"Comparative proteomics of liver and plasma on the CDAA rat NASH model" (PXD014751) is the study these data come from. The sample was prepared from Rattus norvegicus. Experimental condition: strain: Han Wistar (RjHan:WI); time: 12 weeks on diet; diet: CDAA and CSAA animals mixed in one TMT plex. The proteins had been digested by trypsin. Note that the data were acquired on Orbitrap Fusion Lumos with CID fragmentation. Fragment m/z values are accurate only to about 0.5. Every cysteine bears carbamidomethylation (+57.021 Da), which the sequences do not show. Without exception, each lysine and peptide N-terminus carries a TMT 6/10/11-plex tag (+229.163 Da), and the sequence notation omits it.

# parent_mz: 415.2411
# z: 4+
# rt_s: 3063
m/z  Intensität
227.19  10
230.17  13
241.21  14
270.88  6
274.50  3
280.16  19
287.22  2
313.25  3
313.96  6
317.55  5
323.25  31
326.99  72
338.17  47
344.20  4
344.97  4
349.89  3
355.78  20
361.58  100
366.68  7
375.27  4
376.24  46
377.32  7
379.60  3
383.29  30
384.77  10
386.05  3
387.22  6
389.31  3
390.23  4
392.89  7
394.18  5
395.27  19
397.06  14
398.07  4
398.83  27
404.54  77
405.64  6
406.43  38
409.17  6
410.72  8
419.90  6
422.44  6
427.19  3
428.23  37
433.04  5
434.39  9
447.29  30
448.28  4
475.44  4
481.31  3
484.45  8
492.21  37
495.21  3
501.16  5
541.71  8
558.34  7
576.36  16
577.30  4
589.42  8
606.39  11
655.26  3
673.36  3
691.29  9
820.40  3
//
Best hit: NHKEDEAK - very strong
Precursor error: -3.1 ppm | From protein: AP-3 complex subunit delta-1 (Ap3d1, F7F0K5) | Location: 27-34
Labelled peaks:
b2++: 241.21
b4+++: 323.25
b1: 344.20
b5+++: 361.58
y1: 376.24
y1 M+1: 377.32
b6+++: 404.54
b7+++: 428.23
y2: 447.29
y2 M+1: 448.28
b2: 481.31
b4++: 484.45
b5++: 541.71
y3-H2O: 558.34
y3: 576.36
y3 M+1: 577.30
y6++: 589.42
b6++: 606.39
y4: 691.29
y5: 820.40